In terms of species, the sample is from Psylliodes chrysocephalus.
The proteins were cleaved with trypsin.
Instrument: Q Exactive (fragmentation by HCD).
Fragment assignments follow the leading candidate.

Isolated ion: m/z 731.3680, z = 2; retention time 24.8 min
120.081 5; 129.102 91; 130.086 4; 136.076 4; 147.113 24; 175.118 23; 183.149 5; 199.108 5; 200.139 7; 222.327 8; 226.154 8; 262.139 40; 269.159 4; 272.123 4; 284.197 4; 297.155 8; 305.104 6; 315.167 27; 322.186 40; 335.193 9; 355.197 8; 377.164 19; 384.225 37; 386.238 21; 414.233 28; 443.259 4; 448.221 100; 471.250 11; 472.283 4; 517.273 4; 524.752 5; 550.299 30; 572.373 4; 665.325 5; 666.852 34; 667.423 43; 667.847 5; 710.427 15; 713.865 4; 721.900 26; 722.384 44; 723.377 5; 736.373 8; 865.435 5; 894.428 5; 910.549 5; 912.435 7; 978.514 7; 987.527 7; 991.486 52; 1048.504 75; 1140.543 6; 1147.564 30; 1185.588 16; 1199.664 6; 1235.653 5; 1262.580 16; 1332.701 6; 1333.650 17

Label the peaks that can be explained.
y10 = 1048.504; y9 = 991.486; y2 = 322.186; y4 = 550.299; y11 = 1147.564; b4 = 414.233; b3 = 315.167; y1 = 175.118; a4 = 386.238; y13 = 1333.650; y12 = 1262.580; b5 = 471.250; b3-H2O = 297.155; y6 = 736.373; b10 = 912.435; b2 = 200.139; b12 = 1140.543; imm. F = 120.081; y8 = 894.428; y10²⁺ = 524.752; y5 = 665.325; a5 = 443.259; internal DVG = 272.123

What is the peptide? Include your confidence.
- KADVGPGTADVEFR (firm)